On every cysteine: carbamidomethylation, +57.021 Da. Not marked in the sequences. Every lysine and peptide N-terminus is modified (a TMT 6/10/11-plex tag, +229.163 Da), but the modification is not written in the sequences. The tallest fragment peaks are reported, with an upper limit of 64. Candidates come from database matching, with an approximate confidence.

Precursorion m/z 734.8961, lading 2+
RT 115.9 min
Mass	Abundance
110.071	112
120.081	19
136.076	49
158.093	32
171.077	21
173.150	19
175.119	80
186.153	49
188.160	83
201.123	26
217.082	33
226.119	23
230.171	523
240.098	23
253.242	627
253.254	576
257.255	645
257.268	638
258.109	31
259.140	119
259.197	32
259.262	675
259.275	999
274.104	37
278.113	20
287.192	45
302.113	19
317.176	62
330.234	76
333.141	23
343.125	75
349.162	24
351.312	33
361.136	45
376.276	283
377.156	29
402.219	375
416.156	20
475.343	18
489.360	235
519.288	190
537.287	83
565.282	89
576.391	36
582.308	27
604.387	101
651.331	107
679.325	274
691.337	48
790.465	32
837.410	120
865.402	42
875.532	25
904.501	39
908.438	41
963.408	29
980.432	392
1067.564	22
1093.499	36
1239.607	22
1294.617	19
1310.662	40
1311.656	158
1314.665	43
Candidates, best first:
  GDYNWDIK, probability 99%
Calculated mass: 1467.7764 Da; Intensity explained: 33%; Cleavages seen: 7 of 7; Protein's organism: Mytilus galloprovincialis; Order taken from the database: none
Annotated peaks: tag ion (230.17) | b6 (980.43) | b2 (402.22) | y1 (376.28) | b4 (679.33) | y2 (489.36) | a5 (837.41) | a4 (651.33) | y3 (604.39) | b3 (565.28) | a3 (537.29) | immonium Y (136.08) | b1 (287.19) | b5 (865.40) | y5 (904.50) | y4 (790.47) | a1 (259.20) | b6-17 (963.41) | y6 (1067.56) | internal-NWD (416.16)

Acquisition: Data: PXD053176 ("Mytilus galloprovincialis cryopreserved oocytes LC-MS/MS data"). Species sampled: Mytilus galloprovincialis. Experimental condition: material: oocytes; multiplexed conditions: seawater control, DMSO 1.5 M, ethylene glycol 1.5 M, each cryoprotectant with flash freezing or monitored slow freezing; fraction: 4. Enzyme: trypsin. MS instrument: LTQ Orbitrap Elite.